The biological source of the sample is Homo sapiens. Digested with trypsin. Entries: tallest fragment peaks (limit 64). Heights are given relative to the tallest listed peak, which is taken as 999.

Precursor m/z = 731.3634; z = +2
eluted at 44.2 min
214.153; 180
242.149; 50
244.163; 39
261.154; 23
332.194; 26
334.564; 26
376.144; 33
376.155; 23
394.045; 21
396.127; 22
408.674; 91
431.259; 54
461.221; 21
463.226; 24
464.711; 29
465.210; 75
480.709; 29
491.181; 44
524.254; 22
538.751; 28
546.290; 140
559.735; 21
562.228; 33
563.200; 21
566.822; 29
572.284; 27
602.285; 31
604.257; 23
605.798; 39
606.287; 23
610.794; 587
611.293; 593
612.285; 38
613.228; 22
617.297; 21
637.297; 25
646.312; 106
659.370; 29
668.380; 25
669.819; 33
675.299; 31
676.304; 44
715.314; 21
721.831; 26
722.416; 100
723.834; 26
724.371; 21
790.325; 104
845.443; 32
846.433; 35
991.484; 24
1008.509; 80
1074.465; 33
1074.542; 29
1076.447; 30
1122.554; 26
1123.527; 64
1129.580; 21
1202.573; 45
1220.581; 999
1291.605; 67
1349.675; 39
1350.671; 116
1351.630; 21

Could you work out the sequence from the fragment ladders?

The precursor ion (m/z 731.3634, charge 2+) has a neutral mass of 1460.712 Da.

Beginning at water plus a proton (19.018), read the y ions from the C-terminus:
y2 261.154: +242.136 = possibly E + L/I, or K + N
y3 332.194: +71.040 = A
y4 431.259: +99.065 = V
y5 546.290: +115.031 = D
y6 659.370: +113.080 = L/I
y? 845.443: +186.073 = possibly W, or A + D, or E + G
y? 1008.509: +163.066 = Y
y? 1123.527: +115.018 = D
y? 1220.581: +97.054 = P
y? 1291.605: +71.024 = A
Delta mass, final y ion to intact peptide (MH+): 170.11 = L/I with the terminal +57.02

The b series goes from the N-terminus, and its starting value is a proton (1.007):
b2 242.149: +241.142 = possibly L/I + Q
b? 617.297: +375.148 = unidentified residues

Putting the steps together: [Carbamidomethyl]-LAPDY{186.073}LDVA{242.136}. This is not a full sequence. L stands for leucine or isoleucine, which have the same mass.

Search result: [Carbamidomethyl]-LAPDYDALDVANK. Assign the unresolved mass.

DA accounts for the 186.073 gap (calc. 186.064).
NK accounts for the 242.136 gap (calc. 242.138).
Whole peptide: calculated 1460.715 Da, measured 1460.712.

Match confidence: probable
Assigned peaks: 261.154: y(2); 332.194: y(3); 431.259: y(4); 546.290: y(5); 659.370: y(6); 845.443: y(8); 1008.509: y(9); 1123.527: y(10); 1220.581: y(11); 610.794: y(11)++; 1291.605: y(12); 646.312: y(12)++; 242.149: b(2); 617.297: b(5); 991.484: y(9)-NH3; 1202.573: y(11)-H2O; 602.285: y(11)-NH3++; 637.297: y(12)-H2O++; 214.153: a(2); 491.181: int. PDYD; 675.299: int. PDYDAL; 611.293: y(11)++ isotope